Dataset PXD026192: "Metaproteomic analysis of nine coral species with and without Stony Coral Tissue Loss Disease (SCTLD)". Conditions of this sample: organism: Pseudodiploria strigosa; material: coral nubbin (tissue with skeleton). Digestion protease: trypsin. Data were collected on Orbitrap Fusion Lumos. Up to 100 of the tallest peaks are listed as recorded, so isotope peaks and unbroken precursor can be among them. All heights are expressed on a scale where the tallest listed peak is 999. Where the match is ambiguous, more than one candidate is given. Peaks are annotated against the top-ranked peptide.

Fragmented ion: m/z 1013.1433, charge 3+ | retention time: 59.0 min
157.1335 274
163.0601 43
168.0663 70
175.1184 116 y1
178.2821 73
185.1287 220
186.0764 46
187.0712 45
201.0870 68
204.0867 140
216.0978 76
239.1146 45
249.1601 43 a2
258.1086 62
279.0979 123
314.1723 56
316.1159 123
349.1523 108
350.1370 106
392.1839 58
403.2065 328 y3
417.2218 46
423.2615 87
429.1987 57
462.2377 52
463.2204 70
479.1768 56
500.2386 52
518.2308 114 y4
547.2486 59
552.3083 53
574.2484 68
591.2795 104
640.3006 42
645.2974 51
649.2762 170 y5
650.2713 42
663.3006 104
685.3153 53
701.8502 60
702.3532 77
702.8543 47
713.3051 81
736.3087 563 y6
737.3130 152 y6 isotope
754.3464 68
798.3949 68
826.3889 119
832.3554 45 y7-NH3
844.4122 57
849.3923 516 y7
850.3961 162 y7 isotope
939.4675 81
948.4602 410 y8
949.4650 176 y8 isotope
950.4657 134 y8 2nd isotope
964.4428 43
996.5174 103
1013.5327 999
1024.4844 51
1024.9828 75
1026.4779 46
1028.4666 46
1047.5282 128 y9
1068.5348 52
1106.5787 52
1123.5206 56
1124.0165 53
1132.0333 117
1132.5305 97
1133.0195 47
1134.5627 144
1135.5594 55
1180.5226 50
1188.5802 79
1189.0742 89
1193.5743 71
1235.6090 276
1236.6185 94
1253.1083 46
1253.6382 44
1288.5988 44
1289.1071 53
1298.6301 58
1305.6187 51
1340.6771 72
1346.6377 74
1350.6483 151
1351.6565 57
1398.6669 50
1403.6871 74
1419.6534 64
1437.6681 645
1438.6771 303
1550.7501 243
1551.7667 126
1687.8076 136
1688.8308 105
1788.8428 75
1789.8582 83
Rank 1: LYEM(ox)ELSQVQTHVSNTNVVLSMDNNR
Reliability: high
Mods: oxidation on M4; Calculated mass: 3036.4281 Da; Explained intensity: 26%; Neutral mass: 3036.408 Da; Residues the ladder does not order: L1-N17